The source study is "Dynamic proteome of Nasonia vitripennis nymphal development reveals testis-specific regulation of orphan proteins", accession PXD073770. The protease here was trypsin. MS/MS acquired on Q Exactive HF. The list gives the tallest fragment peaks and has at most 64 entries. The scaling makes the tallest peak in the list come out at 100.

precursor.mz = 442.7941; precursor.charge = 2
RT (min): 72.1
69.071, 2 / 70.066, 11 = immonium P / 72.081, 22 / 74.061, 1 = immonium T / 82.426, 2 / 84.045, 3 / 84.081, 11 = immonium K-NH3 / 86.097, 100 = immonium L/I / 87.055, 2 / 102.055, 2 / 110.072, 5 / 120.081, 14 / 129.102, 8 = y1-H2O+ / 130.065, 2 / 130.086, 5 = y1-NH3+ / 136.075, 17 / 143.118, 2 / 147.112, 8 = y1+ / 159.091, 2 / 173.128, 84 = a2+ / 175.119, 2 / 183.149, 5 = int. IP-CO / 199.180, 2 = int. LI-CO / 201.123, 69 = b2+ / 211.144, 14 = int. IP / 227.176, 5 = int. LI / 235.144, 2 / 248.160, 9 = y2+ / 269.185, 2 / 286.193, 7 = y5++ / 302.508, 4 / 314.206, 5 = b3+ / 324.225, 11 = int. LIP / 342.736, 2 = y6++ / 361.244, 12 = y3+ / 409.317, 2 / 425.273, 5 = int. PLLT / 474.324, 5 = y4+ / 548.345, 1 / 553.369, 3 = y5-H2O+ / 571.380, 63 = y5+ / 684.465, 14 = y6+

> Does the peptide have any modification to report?
Negative.

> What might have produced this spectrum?
SLIPLLTK (confidence 0.99)

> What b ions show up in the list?
b2 and b3.

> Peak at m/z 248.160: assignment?
The identity of the m/z 248.160 peak is y2+: the last 2 residues (TK), charge 1+.